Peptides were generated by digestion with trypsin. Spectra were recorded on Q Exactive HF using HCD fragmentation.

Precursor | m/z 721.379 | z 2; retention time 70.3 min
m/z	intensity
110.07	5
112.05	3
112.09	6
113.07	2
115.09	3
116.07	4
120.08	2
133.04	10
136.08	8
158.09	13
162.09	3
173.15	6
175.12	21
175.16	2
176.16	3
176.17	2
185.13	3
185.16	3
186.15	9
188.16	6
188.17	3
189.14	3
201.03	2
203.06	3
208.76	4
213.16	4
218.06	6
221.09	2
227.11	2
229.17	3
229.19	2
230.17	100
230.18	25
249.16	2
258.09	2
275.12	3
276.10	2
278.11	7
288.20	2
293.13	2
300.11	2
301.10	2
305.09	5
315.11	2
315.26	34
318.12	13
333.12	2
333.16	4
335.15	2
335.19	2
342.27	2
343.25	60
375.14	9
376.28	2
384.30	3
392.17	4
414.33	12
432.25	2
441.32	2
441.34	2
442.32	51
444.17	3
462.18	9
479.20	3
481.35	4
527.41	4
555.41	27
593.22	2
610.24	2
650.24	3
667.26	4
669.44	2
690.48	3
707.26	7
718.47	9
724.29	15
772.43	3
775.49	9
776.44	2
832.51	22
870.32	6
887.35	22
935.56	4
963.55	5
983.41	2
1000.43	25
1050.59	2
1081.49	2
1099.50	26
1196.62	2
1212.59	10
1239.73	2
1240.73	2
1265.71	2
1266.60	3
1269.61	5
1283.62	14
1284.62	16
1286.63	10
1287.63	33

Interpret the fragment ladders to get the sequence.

Neutral precursor mass: 1440.743 Da, from m/z 721.379 at charge 2+.

Beginning at water plus a proton (19.018), read the y ions from the C-terminus:
y1 175.12: +156.10 = R
y2 335.15: +160.03 = C(+57.02)
y3 392.17: +57.02 = G
y4 479.20: +87.03 = S
y5 610.24: +131.04 = M
y6 667.26: +57.02 = G
y7 724.29: +57.03 = G
y8 887.35: +163.06 = Y
y9 1000.43: +113.08 = L/I
y10 1099.50: +99.07 = V
The whole peptide (MH+) lies 342.25 above the last y ion, matching L/I with the terminal +229.16

b ladder from the N-terminus, baseline proton = 1.007:
b1 343.25: +342.24 = L/I with the terminal +229.16
b2 442.32: +99.07 = V
b3 555.41: +113.09 = L/I
b4 718.47: +163.06 = Y
b5 775.49: +57.02 = G
b6 832.51: +57.02 = G
b7 963.55: +131.04 = M
b8 1050.59: +87.04 = S
What is left from the last b ion to MH+ less water: 373.15 = residues left unassigned

The assignment is [TMT6plex]-LVIYGGMSGC[Carbamidomethyl]R, and calculation gives its mass as 1440.742 Da. Caveat: nothing in these steps tells L from I.

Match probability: 0.99
Peak labels:
* 112.09 = imm(R-NH3)
* 133.04 = imm(C(cam))
* 136.08 = imm(Y)
* 158.09 = y1-NH3
* 175.12 = y1
* 185.16 = int(VI-CO)
* 213.16 = int(VI)
* 218.06 = int(GC[Carbamidomethyl])
* 221.09 = int(YG)
* 230.17 = intact tag
* 258.09 = int(GMS-H2O)
* 276.10 = int(GMS)
* 278.11 = int(YGG)
* 305.09 = int(SGC[Carbamidomethyl])
* 315.26 = a1
* 318.12 = y2-NH3
* 333.12 = int(GGMS)
* 335.15 = y2
* 343.25 = b1
* 375.14 = y3-NH3
* 392.17 = y3
* 414.33 = a2
* 442.32 = b2
* 462.18 = y4-NH3
* 479.20 = y4
* 527.41 = a3
* 555.41 = b3
* 593.22 = y5-NH3
* 610.24 = y5
* 650.24 = y6-NH3
* 667.26 = y6
* 690.48 = a4
* 707.26 = y7-NH3
* 718.47 = b4
* 724.29 = y7
* 775.49 = b5
* 832.51 = b6
* 870.32 = y8-NH3
* 887.35 = y8
* 935.56 = a7
* 963.55 = b7
* 983.41 = y9-NH3
* 1000.43 = y9
* 1050.59 = b8
* 1081.49 = y10-H2O
* 1099.50 = y10